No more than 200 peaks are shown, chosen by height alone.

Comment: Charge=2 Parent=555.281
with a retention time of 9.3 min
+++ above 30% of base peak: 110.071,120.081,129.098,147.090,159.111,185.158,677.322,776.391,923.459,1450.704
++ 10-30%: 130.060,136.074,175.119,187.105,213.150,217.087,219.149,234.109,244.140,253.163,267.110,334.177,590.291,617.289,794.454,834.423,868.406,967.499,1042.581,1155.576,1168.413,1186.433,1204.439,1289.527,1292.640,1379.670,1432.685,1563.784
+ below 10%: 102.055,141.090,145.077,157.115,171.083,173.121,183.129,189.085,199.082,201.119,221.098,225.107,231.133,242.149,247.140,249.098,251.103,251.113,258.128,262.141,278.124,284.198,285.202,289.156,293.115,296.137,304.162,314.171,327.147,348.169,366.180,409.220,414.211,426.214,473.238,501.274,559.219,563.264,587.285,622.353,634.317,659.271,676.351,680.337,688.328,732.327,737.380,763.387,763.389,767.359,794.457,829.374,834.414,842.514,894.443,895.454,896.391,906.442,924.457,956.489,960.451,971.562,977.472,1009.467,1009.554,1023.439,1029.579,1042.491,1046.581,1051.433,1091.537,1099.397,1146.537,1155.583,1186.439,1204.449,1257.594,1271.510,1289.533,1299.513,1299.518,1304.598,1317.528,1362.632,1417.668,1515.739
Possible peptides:
1) SVFVSTNAER: 98%
Elemental formula: C47H76N14O17; Calculated mass: 1108.5513 Da; Share of listed intensity explained: 29%; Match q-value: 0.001; Order taken from the database: S1-V2, T6-A8
Peaks accounted for:
mz,ion
175.119,y1+
304.162,y2+
590.291,y5+
677.322,y6+
776.391,y7+
923.459,y8+
187.105,b2+
334.177,b3+
159.111,a2+
102.055,Imm-E
120.081,Imm-F
924.457,y8+ isotope

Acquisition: Digestion enzyme: trypsin.